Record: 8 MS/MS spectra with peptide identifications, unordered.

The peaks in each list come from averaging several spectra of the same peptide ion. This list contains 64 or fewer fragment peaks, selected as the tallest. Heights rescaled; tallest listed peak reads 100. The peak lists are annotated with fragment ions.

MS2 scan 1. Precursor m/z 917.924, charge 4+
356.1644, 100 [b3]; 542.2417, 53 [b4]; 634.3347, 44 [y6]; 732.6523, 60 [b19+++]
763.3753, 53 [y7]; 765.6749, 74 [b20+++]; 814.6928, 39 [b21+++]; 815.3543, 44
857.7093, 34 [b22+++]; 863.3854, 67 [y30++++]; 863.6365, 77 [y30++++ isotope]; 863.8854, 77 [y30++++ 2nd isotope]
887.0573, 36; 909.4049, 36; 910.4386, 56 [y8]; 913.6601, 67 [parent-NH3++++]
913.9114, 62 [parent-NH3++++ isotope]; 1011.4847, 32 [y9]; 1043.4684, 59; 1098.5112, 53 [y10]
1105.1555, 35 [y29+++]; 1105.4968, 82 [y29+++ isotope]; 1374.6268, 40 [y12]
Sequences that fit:
* AFHWGTDVSIENMHQGFTHVFESTFESTEGIK (fairly high, 90%)
Modifications: none

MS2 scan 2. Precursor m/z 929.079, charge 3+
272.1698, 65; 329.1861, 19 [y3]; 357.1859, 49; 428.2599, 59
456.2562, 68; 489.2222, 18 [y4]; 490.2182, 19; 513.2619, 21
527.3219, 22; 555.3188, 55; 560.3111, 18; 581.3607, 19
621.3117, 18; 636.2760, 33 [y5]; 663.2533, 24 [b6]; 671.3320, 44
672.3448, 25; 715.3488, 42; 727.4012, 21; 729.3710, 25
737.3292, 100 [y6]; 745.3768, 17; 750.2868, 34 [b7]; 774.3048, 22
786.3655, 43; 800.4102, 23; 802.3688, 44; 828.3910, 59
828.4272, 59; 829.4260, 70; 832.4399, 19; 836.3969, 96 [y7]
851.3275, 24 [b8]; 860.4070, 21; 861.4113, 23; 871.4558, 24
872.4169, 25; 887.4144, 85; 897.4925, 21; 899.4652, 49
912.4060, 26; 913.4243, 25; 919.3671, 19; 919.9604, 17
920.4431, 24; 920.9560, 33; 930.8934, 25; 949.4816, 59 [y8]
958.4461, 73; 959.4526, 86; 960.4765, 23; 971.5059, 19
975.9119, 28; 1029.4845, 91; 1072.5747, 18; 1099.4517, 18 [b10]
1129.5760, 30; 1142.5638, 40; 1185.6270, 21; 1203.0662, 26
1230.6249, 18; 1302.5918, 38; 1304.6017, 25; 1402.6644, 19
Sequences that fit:
* AYDDPTSTFTC[+57.0215]GTGAQYLVTFC[+57.0215]PGR (fairly high, 90%)
Modifications: carbamidomethylation on C11 and carbamidomethylation on C22

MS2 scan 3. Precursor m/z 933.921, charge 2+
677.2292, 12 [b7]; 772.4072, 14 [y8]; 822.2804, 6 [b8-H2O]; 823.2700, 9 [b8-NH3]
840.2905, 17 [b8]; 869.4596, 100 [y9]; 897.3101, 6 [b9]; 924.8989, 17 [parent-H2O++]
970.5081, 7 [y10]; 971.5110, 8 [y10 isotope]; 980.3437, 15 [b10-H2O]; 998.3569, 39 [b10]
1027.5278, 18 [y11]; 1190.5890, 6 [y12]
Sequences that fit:
* ASDNSSDYGTPPPASVSSK (fairly high, 90%)
Modifications: none

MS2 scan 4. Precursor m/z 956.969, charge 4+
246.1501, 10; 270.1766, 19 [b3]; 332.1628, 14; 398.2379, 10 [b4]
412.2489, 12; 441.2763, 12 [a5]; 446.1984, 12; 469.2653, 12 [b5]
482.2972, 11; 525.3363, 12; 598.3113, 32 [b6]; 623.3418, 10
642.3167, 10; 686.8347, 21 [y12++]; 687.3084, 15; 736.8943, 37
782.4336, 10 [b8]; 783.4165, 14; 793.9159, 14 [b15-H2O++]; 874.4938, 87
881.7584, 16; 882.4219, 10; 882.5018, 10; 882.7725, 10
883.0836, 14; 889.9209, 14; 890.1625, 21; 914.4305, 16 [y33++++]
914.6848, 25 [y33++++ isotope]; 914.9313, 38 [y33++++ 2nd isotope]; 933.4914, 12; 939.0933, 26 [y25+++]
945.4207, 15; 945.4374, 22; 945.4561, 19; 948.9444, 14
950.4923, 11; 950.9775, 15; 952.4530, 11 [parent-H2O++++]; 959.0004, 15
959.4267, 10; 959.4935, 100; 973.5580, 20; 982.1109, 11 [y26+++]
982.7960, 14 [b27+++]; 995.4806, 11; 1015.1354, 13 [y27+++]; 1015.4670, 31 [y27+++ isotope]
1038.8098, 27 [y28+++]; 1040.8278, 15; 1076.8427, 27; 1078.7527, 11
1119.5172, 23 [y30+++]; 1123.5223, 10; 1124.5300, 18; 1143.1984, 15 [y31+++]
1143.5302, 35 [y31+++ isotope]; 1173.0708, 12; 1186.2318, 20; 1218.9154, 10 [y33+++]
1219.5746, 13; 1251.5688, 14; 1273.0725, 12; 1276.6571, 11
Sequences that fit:
* AVVQAELAVEGLTWHVTC[+57.0215]VSMGNPHC[+57.0215]VTFGANELK (fairly high, 90%)
Modifications: carbamidomethylation on C18 and carbamidomethylation on C26

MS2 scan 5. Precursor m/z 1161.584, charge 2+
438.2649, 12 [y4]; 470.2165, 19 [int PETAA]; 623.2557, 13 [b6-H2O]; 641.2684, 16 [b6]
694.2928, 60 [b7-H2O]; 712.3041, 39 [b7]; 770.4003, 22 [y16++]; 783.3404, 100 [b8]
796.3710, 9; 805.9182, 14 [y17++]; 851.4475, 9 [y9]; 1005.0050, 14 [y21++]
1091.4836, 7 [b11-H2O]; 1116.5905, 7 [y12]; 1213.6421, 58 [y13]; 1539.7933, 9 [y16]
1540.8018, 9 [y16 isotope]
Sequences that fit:
* [+42.0106]-AEAPETAAPTQPPPAPAASSPPPK (fairly high, 90%)
Modifications: acetylation on the N-terminus

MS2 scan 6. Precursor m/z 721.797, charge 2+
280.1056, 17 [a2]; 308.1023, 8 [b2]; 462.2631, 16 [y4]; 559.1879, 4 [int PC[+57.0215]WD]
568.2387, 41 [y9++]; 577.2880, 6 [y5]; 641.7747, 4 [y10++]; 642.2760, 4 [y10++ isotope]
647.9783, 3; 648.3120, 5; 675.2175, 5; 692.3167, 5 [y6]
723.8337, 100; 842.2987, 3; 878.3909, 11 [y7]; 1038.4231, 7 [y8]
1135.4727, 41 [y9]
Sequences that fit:
* C[+57.0215]FPC[+57.0215]WDDPAFK (high, 99%)
Modifications: carbamidomethylation on C1 and carbamidomethylation on C4

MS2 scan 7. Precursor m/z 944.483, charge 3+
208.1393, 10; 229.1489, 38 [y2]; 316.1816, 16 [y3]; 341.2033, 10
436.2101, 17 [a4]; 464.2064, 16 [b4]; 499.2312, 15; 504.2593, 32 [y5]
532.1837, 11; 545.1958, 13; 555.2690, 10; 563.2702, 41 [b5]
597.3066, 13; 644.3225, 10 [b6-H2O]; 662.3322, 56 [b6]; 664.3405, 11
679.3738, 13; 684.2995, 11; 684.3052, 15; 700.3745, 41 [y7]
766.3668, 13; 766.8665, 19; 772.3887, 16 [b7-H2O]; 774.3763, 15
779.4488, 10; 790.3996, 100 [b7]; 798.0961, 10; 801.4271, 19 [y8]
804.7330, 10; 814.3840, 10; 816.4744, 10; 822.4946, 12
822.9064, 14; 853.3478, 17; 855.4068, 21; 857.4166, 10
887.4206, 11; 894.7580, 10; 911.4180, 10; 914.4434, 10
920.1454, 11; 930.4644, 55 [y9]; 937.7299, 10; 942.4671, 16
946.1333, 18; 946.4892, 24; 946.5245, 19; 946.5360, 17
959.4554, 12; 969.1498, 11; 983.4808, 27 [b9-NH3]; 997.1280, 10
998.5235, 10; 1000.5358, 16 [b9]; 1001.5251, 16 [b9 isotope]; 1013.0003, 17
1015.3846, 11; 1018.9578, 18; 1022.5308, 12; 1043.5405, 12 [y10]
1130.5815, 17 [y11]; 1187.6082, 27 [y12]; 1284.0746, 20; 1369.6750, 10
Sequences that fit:
* ATYQVVQPIN[+0.9840]GDPFIGSLETPVTSSPL (high, 99%)
Modifications: deamidation on N10

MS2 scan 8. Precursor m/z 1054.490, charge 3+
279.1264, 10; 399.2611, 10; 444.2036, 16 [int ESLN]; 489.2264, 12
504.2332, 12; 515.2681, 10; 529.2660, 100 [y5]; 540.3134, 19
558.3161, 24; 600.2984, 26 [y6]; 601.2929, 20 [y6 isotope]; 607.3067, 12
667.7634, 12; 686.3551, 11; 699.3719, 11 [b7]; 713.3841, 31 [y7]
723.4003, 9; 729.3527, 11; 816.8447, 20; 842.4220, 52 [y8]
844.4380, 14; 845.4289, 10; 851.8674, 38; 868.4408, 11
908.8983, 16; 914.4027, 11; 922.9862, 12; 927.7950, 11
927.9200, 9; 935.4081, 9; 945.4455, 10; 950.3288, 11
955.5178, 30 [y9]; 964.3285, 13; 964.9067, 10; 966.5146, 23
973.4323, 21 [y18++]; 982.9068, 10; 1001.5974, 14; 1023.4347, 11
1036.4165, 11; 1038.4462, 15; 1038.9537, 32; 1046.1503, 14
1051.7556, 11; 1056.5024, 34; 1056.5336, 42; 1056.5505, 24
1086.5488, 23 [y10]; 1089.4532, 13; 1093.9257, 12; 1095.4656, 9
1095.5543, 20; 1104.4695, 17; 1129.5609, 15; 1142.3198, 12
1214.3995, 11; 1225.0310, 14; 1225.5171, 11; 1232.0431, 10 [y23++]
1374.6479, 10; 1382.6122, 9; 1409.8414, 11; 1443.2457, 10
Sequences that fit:
* ALAESLNC[+57.0215]GNEGSAQEALEMMIELAGAEPR (fairly high, 90%)
Modifications: carbamidomethylation on C8

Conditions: The sample comes from Zea mays. The technique used to fragment the peptides was CID.